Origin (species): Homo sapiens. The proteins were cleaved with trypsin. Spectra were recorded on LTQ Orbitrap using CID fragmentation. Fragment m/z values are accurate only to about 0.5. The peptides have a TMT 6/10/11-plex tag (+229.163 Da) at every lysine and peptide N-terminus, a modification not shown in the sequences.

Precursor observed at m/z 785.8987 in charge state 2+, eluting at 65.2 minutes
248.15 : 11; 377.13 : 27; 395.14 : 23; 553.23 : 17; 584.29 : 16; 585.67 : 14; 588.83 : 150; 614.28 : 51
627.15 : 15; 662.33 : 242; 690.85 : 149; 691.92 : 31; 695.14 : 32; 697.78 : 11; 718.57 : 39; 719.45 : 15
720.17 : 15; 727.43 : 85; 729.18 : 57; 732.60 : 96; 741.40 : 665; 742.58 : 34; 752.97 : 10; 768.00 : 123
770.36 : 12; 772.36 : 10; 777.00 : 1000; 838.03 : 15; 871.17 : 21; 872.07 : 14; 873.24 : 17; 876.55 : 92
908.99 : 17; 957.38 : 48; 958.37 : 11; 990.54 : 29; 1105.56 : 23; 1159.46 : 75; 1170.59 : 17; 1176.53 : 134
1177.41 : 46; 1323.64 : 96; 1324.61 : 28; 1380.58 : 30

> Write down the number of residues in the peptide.
Its length is 13 residues.

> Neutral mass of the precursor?
M = (m/z − 1.00728) × 2 = 1569.783 Da.

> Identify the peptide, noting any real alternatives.
LGDVYVNDAFGTA (0.99)

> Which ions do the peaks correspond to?
777.00 [p-H2O 2+]; 1176.53 [b9]; 1323.64 [b10]; 876.55 [b6]; 1159.46 [b9-NH3]; 614.28 [b4]; 957.38 [y9]; 1177.41 [b9 iso1]; 695.14 [y7]; 1380.58 [b11]; 990.54 [b7]; 1324.61 [b10 iso1]; 377.13 [y4-H2O]; 1105.56 [b8]; 395.14 [y4]; 958.37 [y9 iso1]; 248.15 [y3]

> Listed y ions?
y3, y4, y7 and y9.

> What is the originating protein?
Phosphoglycerate kinase 1 (PGK1, P00558), residues 157 to 169; number of other genes with the same peptide: 1.

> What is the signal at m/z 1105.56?
m/z 1105.56: b8, the first 8 residues (LGDVYVND), charge 1+.